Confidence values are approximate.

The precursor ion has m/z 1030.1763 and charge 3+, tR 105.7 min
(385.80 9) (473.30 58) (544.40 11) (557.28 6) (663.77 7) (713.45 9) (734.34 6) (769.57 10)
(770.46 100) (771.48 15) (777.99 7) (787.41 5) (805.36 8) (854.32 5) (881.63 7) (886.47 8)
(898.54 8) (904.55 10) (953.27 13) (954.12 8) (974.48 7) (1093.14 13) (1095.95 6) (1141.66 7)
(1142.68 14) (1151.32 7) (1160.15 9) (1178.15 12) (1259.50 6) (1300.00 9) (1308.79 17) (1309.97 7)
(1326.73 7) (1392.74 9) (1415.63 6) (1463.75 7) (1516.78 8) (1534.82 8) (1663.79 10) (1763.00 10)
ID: VLSAVTYAVDDEEAAEVNANEQPEAPK[+229.1629]
Est. probability: 99%
Other contenders: none
PTMs: a TMT 6/10/11-plex tag on K27; Chemical formula: C130[13C]4H211N32[15N]O50; Precursor error: -0.5 ppm; Share of listed intensity explained: 85%; From protein: Consortin (CNST, Q6PJW8); Protein positions: 141-167; Protein's organism: Homo sapiens; Residues whose order the peaks leave open: V1-T6, D10-E13, N18-A19, N20-E21, P23-E24, P26-K27
Ions assigned: 770.46 y5, 473.30 y2, 1308.79 b25²⁺, 771.48 y5 iso1, 1142.68 y19²⁺, 1093.14 y18²⁺, 1178.15 y20²⁺, 544.40 y3, 1763.00 b17, 1663.79 b16, 904.55 b9, 385.80 y5²⁺, 1392.74 b13, 1160.15 b22²⁺, 713.45 y11²⁺, 1516.78 b15-H2O, 898.54 y6, 1534.82 b15, 805.36 b8, 886.47 b9-H2O, 663.77 y10²⁺, 777.99 y12²⁺, 974.48 b19²⁺, 1463.75 b14, 881.63 y6-NH3, 1141.66 y8, 1326.73 y10, 1095.95 b21²⁺, 734.34 b7, 1259.50 y21²⁺, 787.41 b8-H2O

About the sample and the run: Organism of origin: Homo sapiens. Experimental condition: strain: SH-SY5Y; material: cell lysate; extract: streptavidin enrichment of probe-labelled proteins. The digestion used trypsin. Instrument: Orbitrap Fusion Lumos; fragmentation: CID. Fragment tolerance: 0.5 m/z.